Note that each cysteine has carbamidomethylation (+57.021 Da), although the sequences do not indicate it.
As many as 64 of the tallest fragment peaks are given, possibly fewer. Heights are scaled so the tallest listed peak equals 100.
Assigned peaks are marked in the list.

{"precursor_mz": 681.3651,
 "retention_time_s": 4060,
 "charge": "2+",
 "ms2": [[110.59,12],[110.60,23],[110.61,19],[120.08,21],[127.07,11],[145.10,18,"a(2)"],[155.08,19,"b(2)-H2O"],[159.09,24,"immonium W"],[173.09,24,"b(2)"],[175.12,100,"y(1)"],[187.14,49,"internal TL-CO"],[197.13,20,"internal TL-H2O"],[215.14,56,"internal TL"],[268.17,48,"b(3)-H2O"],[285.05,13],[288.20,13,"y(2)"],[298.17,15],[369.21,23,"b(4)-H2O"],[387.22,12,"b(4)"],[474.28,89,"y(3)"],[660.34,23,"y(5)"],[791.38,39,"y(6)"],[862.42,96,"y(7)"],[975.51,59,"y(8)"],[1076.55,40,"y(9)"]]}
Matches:
1) ATLTLAMADWLR - 99%
Mods: none; Molecular formula: C61H100N16O17S; Share of listed intensity explained: 87%; Bond coverage: 9 of 11; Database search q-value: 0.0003; From protein: Synemin (SYNM, O15061); Protein positions: 281-292; Taxon: Homo sapiens; Observed mass: 1360.716 Da; Residues the ladder does not order: A1-T2, A8-D9

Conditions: Sampled organism(s): Homo sapiens. The study examines how intrinsic aging and photoaging change the proteomic composition of the human dermal extracellular matrix. Skin from six donors in two groups (likely young and aged) was sampled at the hip, the inner arm (sun-protected) and the forearm (sun-exposed). Each sample was split into sequential cellular, soluble ECM and insoluble ECM fractions, which were analysed separately. Sample conditions: material: skin, inner arm (sun-protected). Digestion was done with trypsin. Recorded on LTQ Orbitrap Velos.